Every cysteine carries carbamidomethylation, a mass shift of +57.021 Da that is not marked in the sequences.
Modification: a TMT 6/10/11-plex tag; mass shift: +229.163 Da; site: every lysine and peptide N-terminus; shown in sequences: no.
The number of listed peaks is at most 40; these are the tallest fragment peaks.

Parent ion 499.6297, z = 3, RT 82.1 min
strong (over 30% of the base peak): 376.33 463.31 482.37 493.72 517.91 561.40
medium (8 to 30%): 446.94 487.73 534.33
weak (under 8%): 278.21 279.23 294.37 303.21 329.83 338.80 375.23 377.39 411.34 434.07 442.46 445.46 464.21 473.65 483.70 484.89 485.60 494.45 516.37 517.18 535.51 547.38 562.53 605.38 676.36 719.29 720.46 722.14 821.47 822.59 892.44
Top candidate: TYDLVAAASK
Match probability: 0.99
Modifications: only the fixed ones; Share of listed intensity explained: 89%; Cleavages seen: 5 of 9; Protein's organism: Mus musculus; Measured neutral mass: 1495.867 Da
Marked peaks: 376.33 y1 +K, 463.31 y2 +S, 534.33 y3 +A, 605.38 y4 +A, 338.80 y5++ +A, 821.47 b5, 411.34 b5++, 892.44 b6 +A, 446.94 b6++, 482.37 b7++ +A, 517.91 b8++ +A, 561.40 b9++ +S, 516.37 y3-H2O, 329.83 y5-H2O++, 493.72 prec-H2O+++, 377.39 y1 iso1, 464.21 y2 iso1, 517.18 y3-H2O iso1, 535.51 y3 iso1, 822.59 b5 iso1

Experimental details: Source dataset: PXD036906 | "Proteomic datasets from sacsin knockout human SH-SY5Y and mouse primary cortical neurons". This sample is of Mus musculus origin. The enzyme used for digestion was trypsin. Fragmentation by CID. Fragments were measured at unit resolution, so match them within 0.5 m/z.